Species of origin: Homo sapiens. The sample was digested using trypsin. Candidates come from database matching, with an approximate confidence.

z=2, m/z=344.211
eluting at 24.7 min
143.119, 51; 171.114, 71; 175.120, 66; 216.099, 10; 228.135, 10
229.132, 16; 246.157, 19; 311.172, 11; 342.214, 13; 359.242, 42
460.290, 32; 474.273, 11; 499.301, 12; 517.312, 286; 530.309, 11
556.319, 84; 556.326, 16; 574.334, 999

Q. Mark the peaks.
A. 175.120 = y1, 246.157 = y2, 359.242 = y3, 460.290 = y4, 517.312 = y5, 574.334 = y6, 171.114 = b2, 228.135 = b3, 229.132 = y2-NH3, 342.214 = y3-NH3, 499.301 = y5-H2O, 556.319 = y6-H2O, 311.172 = b4-H2O, 143.119 = a2, 216.099 = internal GGT

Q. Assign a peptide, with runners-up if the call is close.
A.
1. LGGTLAR (almost certain, 99%)

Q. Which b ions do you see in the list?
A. b2 and b3.

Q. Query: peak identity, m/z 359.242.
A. m/z 359.242, ion y3, the last 3 residues (LAR), charge 1+.